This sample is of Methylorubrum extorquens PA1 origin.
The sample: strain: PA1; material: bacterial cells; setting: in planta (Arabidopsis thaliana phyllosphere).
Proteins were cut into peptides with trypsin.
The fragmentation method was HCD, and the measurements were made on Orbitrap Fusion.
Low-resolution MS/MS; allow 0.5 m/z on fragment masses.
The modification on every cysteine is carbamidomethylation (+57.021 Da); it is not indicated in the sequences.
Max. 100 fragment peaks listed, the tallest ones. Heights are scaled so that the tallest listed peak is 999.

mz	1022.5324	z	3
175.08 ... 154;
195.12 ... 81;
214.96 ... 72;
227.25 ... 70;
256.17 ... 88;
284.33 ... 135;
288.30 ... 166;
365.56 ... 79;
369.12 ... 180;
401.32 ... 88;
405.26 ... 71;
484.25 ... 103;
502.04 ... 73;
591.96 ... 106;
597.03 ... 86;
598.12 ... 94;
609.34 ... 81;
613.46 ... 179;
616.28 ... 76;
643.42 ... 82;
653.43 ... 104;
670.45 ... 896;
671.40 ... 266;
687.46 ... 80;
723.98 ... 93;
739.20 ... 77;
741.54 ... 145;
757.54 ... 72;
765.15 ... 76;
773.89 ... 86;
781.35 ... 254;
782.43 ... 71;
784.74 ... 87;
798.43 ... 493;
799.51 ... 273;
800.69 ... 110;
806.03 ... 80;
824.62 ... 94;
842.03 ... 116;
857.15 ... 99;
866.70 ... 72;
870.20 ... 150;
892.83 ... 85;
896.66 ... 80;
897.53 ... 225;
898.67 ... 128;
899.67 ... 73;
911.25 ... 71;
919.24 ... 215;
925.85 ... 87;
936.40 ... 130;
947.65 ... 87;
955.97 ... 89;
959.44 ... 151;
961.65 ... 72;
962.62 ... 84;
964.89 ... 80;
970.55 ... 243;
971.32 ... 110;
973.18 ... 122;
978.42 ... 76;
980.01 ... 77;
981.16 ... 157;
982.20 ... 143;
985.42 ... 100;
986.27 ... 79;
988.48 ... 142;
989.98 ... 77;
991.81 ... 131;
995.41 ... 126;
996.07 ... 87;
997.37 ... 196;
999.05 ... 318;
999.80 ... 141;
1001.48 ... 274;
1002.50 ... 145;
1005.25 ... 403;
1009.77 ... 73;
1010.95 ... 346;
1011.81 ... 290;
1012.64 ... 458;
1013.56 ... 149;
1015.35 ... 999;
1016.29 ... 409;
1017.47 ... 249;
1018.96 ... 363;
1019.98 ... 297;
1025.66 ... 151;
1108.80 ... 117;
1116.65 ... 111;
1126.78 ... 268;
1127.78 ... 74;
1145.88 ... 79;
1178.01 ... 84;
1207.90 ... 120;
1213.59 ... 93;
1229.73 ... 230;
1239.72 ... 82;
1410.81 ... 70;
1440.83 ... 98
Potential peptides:
#1 IDGPVDPEKFMPWISNLTQVQGPDILR - 0.99
Chemical formula: C139H217N35O41S
Theoretical neutral mass: 3064.5692 Da
Mass error: +2.0 ppm
Bond coverage: 13 of 26
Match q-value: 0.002
Measured neutral mass: 3064.575 Da
What each peak is: [(175.08, "y1"), (288.30, "y2"), (401.32, "y3"), (613.46, "y5"), (670.45, "y6"), (798.43, "y7"), (897.53, "y8"), (1025.66, "y9"), (1126.78, "y10"), (1239.72, "y11"), (1440.83, "y13"), (919.24, "y16++"), (1229.73, "b11"), (857.15, "b15++"), (970.55, "b17++"), (653.43, "y6-NH3"), (961.65, "b17-H2O++"), (671.40, "y6 iso1"), (799.51, "y7 iso1"), (898.67, "y8 iso1"), (1127.78, "y10 iso1")]